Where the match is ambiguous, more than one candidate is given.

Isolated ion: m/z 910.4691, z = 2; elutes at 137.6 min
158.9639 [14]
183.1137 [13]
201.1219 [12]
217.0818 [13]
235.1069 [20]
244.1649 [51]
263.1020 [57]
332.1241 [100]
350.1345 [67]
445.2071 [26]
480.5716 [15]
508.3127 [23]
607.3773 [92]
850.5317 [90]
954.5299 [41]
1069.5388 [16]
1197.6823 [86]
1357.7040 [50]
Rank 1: DFSIC[Carbamidomethyl]PSYPPTVIVPK
Confidence in the match: probable
Close rivals: none
PTMs: carbamidomethylation on C5 | Calculated monoisotopic mass: 1818.9226 Da | Mass error: +0.6 ppm | From protein: Myotubularin-related protein 9 (Mtmr9, Q9Z2D0) | Precursor neutral mass: 1818.924 Da
Fragment assignments: 244.1649 -> y2; 850.5317 -> y8; 1197.6823 -> y11; 1357.7040 -> y12; 263.1020 -> b2; 350.1345 -> b3; 332.1241 -> b3-H2O; 445.2071 -> b4-H2O; 235.1069 -> a2; 183.1137 -> int SI-H2O; 201.1219 -> int SI; 508.3127 -> int PPTVI; 607.3773 -> int PPTVIV

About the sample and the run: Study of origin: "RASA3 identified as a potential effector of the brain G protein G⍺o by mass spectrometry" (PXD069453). Sample: Mus musculus. Protein digestion was performed with trypsin. Instrument: Q Exactive Plus.